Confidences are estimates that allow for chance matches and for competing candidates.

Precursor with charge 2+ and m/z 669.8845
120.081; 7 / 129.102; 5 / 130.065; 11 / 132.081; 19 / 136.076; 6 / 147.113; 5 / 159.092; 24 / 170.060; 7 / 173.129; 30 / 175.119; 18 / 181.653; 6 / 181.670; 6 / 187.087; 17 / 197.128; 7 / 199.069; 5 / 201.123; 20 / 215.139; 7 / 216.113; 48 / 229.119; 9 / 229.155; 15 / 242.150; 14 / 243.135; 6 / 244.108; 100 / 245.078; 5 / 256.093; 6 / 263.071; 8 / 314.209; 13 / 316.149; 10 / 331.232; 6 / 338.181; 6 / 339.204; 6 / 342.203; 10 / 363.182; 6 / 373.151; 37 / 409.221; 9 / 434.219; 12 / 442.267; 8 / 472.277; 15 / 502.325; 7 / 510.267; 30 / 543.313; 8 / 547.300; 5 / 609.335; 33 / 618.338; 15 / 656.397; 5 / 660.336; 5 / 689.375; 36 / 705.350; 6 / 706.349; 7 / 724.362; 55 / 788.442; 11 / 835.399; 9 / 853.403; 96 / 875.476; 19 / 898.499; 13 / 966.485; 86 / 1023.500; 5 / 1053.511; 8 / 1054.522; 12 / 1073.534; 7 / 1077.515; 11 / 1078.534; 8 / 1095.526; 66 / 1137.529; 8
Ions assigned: 147.113 (y1); 472.277 (y4); 543.313 (y5); 656.397 (y6); 898.499 (y8); 229.119 (b2); 342.203 (b3); 129.102 (y1-H2O); 229.155 (y2-NH3); 201.123 (a2); 314.209 (a3)
Top candidate: IDLVNQLAPEVK
Estimated confidence: highly likely
Runners-up: nothing close
Elemental formula: C60H103N15O19
Bond coverage: 7 of 11
Species: Mycobacterium tuberculosis
Neutral mass: 1337.754 Da
Likely co-fragmented peptide: GWEIEDVTAYR (2+), giving 175.119 (y1); 244.108 (b2); 338.181 (y2); 373.151 (b3); 409.221 (y3); 510.267 (y4); 609.335 (y5); 724.362 (y6); 853.403 (y7); 966.485 (y8); 1095.526 (y9)

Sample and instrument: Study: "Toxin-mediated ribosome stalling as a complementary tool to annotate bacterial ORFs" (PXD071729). The sample analysed here came from Mycobacterium tuberculosis H37Rv. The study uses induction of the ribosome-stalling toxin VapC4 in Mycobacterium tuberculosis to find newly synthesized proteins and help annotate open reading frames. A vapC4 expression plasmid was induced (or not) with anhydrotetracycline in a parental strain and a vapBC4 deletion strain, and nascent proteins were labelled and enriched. Cleaved with trypsin. Mass spectrometer: Orbitrap Eclipse.